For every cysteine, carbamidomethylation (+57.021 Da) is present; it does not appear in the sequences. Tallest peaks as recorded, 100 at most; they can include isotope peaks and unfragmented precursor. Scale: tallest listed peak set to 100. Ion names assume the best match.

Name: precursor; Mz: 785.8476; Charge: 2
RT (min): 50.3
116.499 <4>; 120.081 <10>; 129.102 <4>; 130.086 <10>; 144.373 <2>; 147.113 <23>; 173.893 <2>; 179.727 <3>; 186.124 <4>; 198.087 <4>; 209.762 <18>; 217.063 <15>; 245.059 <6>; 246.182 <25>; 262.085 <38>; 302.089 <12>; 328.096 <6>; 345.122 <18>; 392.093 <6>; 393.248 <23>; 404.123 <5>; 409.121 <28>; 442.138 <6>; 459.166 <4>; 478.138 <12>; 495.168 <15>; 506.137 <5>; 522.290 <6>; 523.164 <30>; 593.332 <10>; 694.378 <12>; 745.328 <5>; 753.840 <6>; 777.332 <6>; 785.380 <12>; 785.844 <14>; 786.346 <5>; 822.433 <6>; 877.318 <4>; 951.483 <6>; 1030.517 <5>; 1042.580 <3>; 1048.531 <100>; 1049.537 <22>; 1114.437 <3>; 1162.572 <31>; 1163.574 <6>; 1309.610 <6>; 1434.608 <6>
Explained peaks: 147.11: y(1), 246.18: y(2), 393.25: y(3), 522.29: y(4), 593.33: y(5), 694.38: y(6), 822.43: y(7), 951.48: y(8), 1048.53: y(9), 1162.57: y(10), 1309.61: y(11), 262.09: b(2), 409.12: b(3), 523.16: b(4), 877.32: b(7), 129.10: y(1)-H2O, 130.09: y(1)-NH3, 1030.52: y(9)-H2O, 198.09: b(2)-CH4SO, 245.06: b(2)-NH3, 345.12: b(3)-CH4SO, 392.09: b(3)-NH3, 459.17: b(4)-CH4SO, 506.14: b(4)-NH3, 495.17: a(4), 777.33: precursor-NH3++, 785.84: precursor++, 120.08: imm(F), 786.35: precursor++ isotope, 1049.54: y(9) isotope, 1163.57: y(10) isotope
Best candidate: M[Oxidation]NM[Oxidation]NPEQTAEFVK
Confidence in the match: near certain
Monoisotopic mass: 1569.6803 Da; Error: +0.2 ppm; Cleavages seen: 11 of 12; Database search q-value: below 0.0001; Observed mass: 1569.681 Da; Order not fixed by the main ion series: M1-N2

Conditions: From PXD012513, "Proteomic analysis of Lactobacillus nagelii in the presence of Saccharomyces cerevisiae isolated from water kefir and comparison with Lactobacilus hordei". Recorded for this sample: organism: Liquorilactobacillus hordei; strain: TMW 1.1822; material: whole culture cells; treatment: none (single culture); time: 10 hour; medium: water kefir medium. Peptides were produced with trypsin as the protease. Mass spectrometer Q Exactive HF, fragmentation HCD.